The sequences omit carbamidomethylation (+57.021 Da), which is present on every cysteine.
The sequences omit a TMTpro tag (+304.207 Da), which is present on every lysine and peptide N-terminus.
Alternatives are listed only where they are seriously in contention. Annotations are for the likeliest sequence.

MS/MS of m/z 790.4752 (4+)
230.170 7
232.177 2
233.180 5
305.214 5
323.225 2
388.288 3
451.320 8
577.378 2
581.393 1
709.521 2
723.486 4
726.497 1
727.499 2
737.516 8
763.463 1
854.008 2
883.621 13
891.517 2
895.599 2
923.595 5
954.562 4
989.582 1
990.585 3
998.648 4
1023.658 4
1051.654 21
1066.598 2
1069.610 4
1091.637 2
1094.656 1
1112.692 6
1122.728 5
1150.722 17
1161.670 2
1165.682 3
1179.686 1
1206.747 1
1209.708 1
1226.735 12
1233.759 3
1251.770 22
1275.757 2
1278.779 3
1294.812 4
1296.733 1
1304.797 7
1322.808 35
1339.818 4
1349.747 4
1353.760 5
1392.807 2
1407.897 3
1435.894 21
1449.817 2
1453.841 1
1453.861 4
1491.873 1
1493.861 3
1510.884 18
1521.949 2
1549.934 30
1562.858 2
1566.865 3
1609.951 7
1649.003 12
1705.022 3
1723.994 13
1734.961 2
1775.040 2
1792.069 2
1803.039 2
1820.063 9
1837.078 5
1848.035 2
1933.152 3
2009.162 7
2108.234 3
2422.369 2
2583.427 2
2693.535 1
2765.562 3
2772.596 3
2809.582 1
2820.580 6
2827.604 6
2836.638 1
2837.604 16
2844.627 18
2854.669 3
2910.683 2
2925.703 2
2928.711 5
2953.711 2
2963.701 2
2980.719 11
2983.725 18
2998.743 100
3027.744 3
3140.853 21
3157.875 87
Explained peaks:
whole tag: 305.21
y1: 451.32
a1: 709.52
b1: 737.52
y2: 883.62
a2: 895.60
b2: 923.60
y12++: 954.56
y3: 998.65
a3: 1023.66
b3: 1051.65
y4: 1112.69
a4: 1122.73
b4: 1150.72
y5-NH3: 1209.71
y5: 1226.74
b5-H2O: 1233.76
b5: 1251.77
a6: 1294.81
b6-H2O: 1304.80
b6: 1322.81
y6: 1339.82
a7: 1407.90
b7: 1435.89
y7: 1453.86
y8-NH3: 1493.86
y8: 1510.88
a8: 1521.95
b8: 1549.93
y9: 1609.95
b9: 1649.00
y10: 1723.99
a11: 1792.07
b11-NH3: 1803.04
b11: 1820.06
y11: 1837.08
b12: 1933.15
y13: 2009.16
y14: 2108.23
y16: 2422.37
Proposed peptide: KWQVTAINVGNINNDKK
Match confidence: 0.99
Other possibilities: none in contention
Theoretical neutral mass: 3157.8718 Da
Error: -0.0 ppm
Bond coverage: 16 of 16
Protein match: Glutamate receptor 2 (Gria2, P19491)
Residues: 172-188
Organism: Rattus norvegicus
Observed mass: 3157.872 Da

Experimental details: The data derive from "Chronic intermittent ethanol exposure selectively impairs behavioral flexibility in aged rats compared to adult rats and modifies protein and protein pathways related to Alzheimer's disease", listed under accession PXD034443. The sample analysed here came from Rattus norvegicus. Sample conditions: material: hippocampus; time: aged (70 weeks old at start); tmt mix: ethanol gavage and water gavage rats; fraction: 23. The sample was digested using trypsin. Note that the instrument was Q Exactive HF.